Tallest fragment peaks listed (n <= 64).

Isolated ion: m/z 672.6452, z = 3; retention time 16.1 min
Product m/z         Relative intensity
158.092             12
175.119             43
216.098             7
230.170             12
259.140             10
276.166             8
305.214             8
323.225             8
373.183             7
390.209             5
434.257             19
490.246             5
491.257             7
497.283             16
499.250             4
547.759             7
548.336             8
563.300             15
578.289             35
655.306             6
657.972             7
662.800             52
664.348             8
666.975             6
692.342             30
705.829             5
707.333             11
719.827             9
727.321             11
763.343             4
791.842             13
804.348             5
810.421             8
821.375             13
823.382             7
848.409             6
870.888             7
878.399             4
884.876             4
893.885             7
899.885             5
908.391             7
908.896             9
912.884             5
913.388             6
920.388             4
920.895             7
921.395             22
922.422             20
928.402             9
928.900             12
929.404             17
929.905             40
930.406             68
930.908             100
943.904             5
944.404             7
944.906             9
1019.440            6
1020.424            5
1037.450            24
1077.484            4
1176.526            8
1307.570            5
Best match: [+304.2071]-EEEMRDTNESTNTR
Confidence in the match: 99%
PTMs: a TMTpro tag on the N-terminus
Theoretical neutral mass: 2014.9187 Da
Precursor error: -2.4 ppm
Explained intensity: 51%
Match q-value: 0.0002
Protein match: Transmembrane emp24 domain-containing protein 10 (Tmed10, Q9D1D4)
Residues: 172-185
Organism: Mus musculus
Neutral mass: 2014.914 Da
Peak assignments:
y_1-17: 158.09
y_1: 175.12
internal TN: 216.10
y_2-17: 259.14
y_2: 276.17
tag ion: 305.21
y_3-17: 373.18
y_3: 390.21
b_1: 434.26
b_5(2+): 490.25
y_4: 491.26
b_6(2+): 547.76
b_2: 563.30
y_5: 578.29
b_8(2+): 655.31
y_11(2+): 662.80
a_3: 664.35
prec-17(3+): 666.98
b_3: 692.34
y_6: 707.33
b_9(2+): 719.83
y_12(2+): 727.32
b_10(2+): 763.34
y_13(2+): 791.84
y_7-17: 804.35
y_7: 821.38
b_4: 823.38
b_12(2+): 870.89
y_8: 922.42
y_9-18: 1019.44
y_9-17: 1020.42
y_9: 1037.45
b_6-17: 1077.48
y_10-17: 1176.53
y_11-17: 1307.57

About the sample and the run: This one is from Mus musculus. The enzyme used for digestion was trypsin. MS/MS acquired on Q Exactive HF.